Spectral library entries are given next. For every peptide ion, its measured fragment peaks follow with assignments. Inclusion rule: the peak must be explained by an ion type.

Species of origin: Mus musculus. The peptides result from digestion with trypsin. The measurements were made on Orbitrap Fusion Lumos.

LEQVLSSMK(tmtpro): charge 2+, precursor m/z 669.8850
200.139 30 internal QV-CO
213.159 10 internal VL
215.139 30 a2
228.134 20 internal QV
240.097 24 internal EQ-H2O
243.133 44 b2
258.108 23 internal EQ
305.214 31 whole tag
339.166 13 internal EQV-H2O
357.176 9 internal EQV
371.192 86 b3
442.266 8 a4
451.319 100 y1
470.260 12 b4
582.359 38 y2
604.337 17 y8-H2O²⁺
738.413 7 y4-H2O
756.423 89 y4
869.506 52 y5
968.574 10 y6
Certainty: 99%

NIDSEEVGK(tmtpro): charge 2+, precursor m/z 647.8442
175.071 3 internal DS-CO
185.055 4 internal DS-H2O
199.071 4 internal SE-H2O
200.139 95 a2
201.123 4 internal ID-CO
203.066 6 internal DS
211.107 11 b2-NH3
217.082 7 internal SE
228.134 26 b2
229.118 5 internal ID
241.082 5 internal EE-H2O
259.092 8 internal EE
305.214 9 whole tag
314.098 16 internal DSE-H2O
326.134 10 b3-NH3
332.109 6 internal DSE
343.161 12 b3
346.124 6 internal SEE
451.319 19 y1
461.151 7 internal DSEE
508.341 100 y2
607.409 39 y3
718.440 6 y4-H2O
736.451 17 y4
865.493 6 y5
952.523 8 y6
1067.549 7 y7
Certainty: 99%

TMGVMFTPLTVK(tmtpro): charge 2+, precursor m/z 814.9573
120.080 16 imm(F)
157.097 19 internal GV
183.149 21 internal PL-CO
189.069 6 internal MG
205.100 34 a2
211.144 17 internal PL
233.095 45 b2
249.123 11 internal FT
251.121 15 internal MF-CO
272.106 8 b3-H2O
279.116 9 internal MF
288.137 21 internal MGV
290.116 72 b3
294.181 15 internal TPL-H2O
305.214 20 whole tag
312.191 13 internal TPL
361.190 25 a4
362.153 9 internal MFT-H2O
371.174 16 b4-H2O
380.163 12 internal MFT
389.184 23 b4
451.319 100 y1
502.214 8 b5-H2O
550.387 37 y2
651.435 61 y3
764.518 14 y4
843.560 8 y5-H2O
861.571 97 y5
962.617 18 y6
Certainty: 99%